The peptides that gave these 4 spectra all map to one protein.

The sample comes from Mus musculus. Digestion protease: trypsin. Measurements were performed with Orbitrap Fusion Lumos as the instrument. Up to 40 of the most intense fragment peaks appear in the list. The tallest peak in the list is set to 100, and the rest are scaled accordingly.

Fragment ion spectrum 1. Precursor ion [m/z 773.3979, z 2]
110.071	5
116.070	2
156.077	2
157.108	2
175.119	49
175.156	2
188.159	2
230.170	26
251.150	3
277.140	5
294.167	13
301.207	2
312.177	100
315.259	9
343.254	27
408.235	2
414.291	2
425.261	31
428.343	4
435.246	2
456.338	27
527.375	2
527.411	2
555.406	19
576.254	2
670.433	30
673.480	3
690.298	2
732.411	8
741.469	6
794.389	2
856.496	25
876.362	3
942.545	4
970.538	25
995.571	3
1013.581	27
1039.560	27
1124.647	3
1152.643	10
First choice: (tmt)-LLVDADNC(triox)LHR 90%
Annotation: y1 at 175.119, y2 at 312.177, y3 at 425.261, y4 at 576.254, y5 at 690.298, y7 at 876.362, b1 at 343.254, b2 at 456.338, b3 at 555.406, b4 at 670.433, b5 at 741.469, b6 at 856.496, b7 at 970.538, y1-H2O at 157.108, y2-H2O at 294.167, y3-NH3 at 408.235, a1 at 315.259, a2 at 428.343, a3 at 527.411, a7 at 942.545, LH internal at 251.150, Imm-H at 110.071, tag ion at 230.170

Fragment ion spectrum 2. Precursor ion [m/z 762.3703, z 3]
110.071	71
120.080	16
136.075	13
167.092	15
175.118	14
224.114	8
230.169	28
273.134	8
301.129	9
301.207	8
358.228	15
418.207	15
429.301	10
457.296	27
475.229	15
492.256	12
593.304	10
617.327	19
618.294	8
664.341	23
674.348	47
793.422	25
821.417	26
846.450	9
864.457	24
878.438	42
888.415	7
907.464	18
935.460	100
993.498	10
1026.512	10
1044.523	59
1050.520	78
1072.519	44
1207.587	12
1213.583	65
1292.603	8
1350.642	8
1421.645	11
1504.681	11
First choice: (tmt)-AGVC(cam)GFGGHYGETVATGPYR 99%
Annotation: y1 at 175.118, y4 at 492.256, y5 at 593.304, y6 at 664.341, y8 at 864.457, y9 at 993.498, y10 at 1050.520, y11 at 1213.583, y12 at 1350.642, b1 at 301.207, b2 at 358.228, b3 at 457.296, b4 at 617.327, b5 at 674.348, b6 at 821.417, b7 at 878.438, b8 at 935.460, b9 at 1072.519, b10++ at 618.294, b11 at 1292.603, b12 at 1421.645, y3-NH3 at 418.207, y4-NH3 at 475.229, y8-H2O at 846.450, b13-H2O at 1504.681, b16-H2O++ at 888.415, a3 at 429.301, a6 at 793.422, a8 at 907.464, a9 at 1044.523, HY-CO internal at 273.134, HY internal at 301.129, Imm-H at 110.071, Imm-F at 120.080, Imm-Y at 136.075, tag ion at 230.169

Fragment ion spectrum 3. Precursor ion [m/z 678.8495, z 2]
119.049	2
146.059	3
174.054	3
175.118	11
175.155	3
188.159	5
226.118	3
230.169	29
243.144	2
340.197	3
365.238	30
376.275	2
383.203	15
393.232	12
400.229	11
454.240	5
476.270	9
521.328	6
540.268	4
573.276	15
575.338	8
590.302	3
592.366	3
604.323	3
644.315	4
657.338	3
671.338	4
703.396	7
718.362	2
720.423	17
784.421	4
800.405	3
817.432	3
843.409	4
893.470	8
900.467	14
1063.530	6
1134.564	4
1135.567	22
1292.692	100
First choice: (tmt)-YM(ox)VQW(kyn)PGAR 90%
Annotation: y1 at 175.118, y4 at 400.229, y5 at 590.302, y6 at 718.362, y7 at 817.432, b1 at 393.232, b2 at 540.268, y4-NH3 at 383.203, y5-NH3 at 573.276, y7-NH3 at 800.405, y8-CH4SO at 900.467, b2-CH4SO at 476.270, b3-CH4SO at 575.338, b4-CH4SO at 703.396, b5-CH4SO at 893.470, a1 at 365.238, PGA internal at 226.118, tag ion at 230.169

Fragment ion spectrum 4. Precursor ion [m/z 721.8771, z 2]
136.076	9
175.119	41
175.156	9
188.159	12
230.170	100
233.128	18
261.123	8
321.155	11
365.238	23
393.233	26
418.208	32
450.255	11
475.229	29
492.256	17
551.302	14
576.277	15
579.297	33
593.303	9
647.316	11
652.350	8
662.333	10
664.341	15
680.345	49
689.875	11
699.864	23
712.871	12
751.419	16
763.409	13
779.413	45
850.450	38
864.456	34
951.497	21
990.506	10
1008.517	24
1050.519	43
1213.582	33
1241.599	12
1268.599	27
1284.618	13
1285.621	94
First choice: (tmt)-YGETVATGPYR 99%
Annotation: y1 at 175.119, y4 at 492.256, y5 at 593.303, y6 at 664.341, y7 at 763.409, y8 at 864.456, y10 at 1050.519, b1 at 393.233, b2 at 450.255, b3 at 579.297, b4 at 680.345, b5 at 779.413, b6 at 850.450, b7 at 951.497, b8 at 1008.517, y2-NH3 at 321.155, y3-NH3 at 418.208, y4-NH3 at 475.229, y5-NH3 at 576.277, y6-NH3 at 647.316, b4-H2O at 662.333, b8-H2O at 990.506, a1 at 365.238, a3 at 551.302, a4 at 652.350, a5 at 751.419, parent-H2O++ at 712.871, PY-CO internal at 233.128, PY internal at 261.123, Imm-Y at 136.076, tag ion at 230.170

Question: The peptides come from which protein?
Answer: Constitutive coactivator of PPAR-gamma-like protein 1 (FAM120A, Q6A0A9).

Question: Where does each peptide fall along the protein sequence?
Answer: LLVDADNCLHR (46-56), YMVQWPGAR (719-727), AGVCGFGGHYGETVATGPYR (887-906), YGETVATGPYR (896-906).

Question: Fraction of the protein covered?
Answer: 40 of the 1112 residues, or 4%.